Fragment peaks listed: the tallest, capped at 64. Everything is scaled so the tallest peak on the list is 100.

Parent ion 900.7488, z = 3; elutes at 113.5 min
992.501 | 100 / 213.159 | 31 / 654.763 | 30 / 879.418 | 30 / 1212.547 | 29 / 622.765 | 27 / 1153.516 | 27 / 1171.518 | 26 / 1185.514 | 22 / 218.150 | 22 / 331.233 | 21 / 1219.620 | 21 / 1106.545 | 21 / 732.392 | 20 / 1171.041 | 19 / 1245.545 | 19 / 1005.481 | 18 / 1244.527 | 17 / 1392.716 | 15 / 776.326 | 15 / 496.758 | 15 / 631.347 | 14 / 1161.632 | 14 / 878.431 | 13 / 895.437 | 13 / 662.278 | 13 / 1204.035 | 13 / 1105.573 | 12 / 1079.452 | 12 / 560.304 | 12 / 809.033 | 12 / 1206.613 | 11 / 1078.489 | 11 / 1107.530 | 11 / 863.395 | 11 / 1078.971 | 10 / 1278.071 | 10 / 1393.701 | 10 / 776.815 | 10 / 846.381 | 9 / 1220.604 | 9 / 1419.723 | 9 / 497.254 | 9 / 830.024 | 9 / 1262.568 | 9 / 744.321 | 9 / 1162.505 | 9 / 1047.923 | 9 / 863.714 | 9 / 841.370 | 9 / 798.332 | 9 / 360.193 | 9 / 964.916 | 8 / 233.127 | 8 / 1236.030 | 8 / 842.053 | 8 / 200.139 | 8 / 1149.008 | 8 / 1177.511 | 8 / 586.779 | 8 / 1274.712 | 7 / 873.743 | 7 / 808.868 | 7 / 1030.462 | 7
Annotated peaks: 218.150 = y2, 331.233 = y3, 560.304 = y6, 631.347 = y7, 732.392 = y8, 895.437 = y9, 496.758 = y10++, 1105.573 = y11, 1206.613 = y12, 1392.716 = y13, 964.916 = y17++, 1078.489 = y19++, 1171.041 = y21++, 1244.527 = y22++, 213.159 = b2, 360.193 = b3, 992.501 = b9, 200.139 = y2-H2O, 878.431 = y9-NH3, 846.381 = y15-NH3++, 1162.505 = y21-NH3++, 1212.547 = y22-CH4SO++, 1236.030 = y22-NH3++, 879.418 = precursor-CH4SO+++
Sequence: IVM[Oxidation]GQNLYGYDWTLPYTAGGDLAK plus a calcium ion in place of two protons (+37.947 Da), site not determined [probable]
Organism: Bacillus atrophaeus | Observed mass: 2699.225 Da

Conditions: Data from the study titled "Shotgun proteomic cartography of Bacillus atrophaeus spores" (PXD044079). Source organism: Bacillus atrophaeus ATCC 9372. Conditions of this sample: strain: ATCC 9372; material: spores; extract: SDS-PAGE single band, trypsin digest. Proteolytic enzyme: trypsin. Instrument: Q Exactive HF.